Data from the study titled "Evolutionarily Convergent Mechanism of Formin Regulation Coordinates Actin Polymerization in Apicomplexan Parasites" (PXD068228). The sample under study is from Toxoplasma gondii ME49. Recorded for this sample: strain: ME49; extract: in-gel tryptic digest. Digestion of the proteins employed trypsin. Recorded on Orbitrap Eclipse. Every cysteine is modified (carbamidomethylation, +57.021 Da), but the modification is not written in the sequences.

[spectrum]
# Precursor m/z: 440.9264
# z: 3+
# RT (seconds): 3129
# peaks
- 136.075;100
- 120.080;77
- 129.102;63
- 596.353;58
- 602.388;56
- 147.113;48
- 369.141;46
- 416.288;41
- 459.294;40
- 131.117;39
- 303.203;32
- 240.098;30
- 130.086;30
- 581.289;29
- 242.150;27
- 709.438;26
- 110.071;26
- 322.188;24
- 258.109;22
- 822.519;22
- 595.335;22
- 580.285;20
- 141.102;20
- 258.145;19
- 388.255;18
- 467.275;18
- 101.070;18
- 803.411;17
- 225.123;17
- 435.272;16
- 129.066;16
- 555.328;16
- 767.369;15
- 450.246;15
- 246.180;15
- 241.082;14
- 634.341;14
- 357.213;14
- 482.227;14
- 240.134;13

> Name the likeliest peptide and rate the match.
LQEQLLHALQK (near certain)

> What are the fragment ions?
101.070 -> immonium Q, 110.071 -> immonium H, 129.102 -> y1-H2O, 130.086 -> y1-NH3, 147.113 -> y1, 225.123 -> b2-NH3, 242.150 -> b2, 258.145 -> y2-NH3, 322.188 -> internal LHA, 388.255 -> y3, 435.272 -> internal LLHA, 450.246 -> internal HALQ, 459.294 -> y4, 467.275 -> y8-NH3 2+, 482.227 -> b4-NH3, 595.335 -> y10-H2O 2+, 596.353 -> y5, 709.438 -> y6, 822.519 -> y7

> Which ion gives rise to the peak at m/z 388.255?
The peak at m/z 388.255 is the ion y3, which here means the last 3 residues (LQK), charge 1+.

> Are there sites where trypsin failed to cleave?
No missed sites.

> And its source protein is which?
N-alpha-acetyltransferase 40 (TGME49_230060, A0A125YH14), residues 290 to 300.

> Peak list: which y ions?
y1, y3, y4, y5, y6 and y7.